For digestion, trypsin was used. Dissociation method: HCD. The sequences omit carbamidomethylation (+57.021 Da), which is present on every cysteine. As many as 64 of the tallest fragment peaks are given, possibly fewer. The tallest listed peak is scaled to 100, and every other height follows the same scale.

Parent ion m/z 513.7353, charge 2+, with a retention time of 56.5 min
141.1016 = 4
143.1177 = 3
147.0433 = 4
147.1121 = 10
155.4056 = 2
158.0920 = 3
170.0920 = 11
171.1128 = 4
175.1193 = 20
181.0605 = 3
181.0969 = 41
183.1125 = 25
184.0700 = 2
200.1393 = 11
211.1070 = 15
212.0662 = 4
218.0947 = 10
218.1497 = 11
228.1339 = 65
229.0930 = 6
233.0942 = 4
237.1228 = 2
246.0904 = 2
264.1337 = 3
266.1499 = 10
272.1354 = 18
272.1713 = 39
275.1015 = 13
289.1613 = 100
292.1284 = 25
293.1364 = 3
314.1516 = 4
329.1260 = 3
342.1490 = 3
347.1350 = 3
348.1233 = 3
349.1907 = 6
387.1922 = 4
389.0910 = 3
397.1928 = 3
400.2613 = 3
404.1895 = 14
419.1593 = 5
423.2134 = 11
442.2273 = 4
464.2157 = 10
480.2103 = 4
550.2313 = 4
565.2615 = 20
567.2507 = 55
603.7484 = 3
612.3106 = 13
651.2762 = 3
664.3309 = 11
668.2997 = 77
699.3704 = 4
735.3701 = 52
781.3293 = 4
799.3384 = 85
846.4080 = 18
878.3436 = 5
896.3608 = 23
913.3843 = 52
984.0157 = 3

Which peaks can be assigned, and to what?
y1 +R 175.1193; y2 +N 289.1613; y3 +D 404.1895; y4 +Y 567.2507; y5 +T 668.2997; y6 +M 799.3384; y7 +N 913.3843; b2 +IN 228.1339; y1-NH3 158.0920; y2-NH3 272.1354; y4-NH3 550.2313; y5-NH3 651.2762; y6-H2O 781.3293; y7-NH3 896.3608; b2-NH3 211.1070; b3-NH3 342.1490; a2 200.1393; int. NM-CO 218.0947; int. MT 233.0942; int. NM 246.0904; int. NMT-H2O 329.1260; int. NMT 347.1350

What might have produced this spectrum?
INMTYDNR, probability 0.99

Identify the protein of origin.
Uncharacterized protein rhs family (rhs family, Q68VD7, Bdellovibrio bacteriovorus), residues 463 to 470 (not unique: other genes encoding it, 5).

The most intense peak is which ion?
m/z 289.1613, ion y2, the last 2 residues (NR), charge 1+.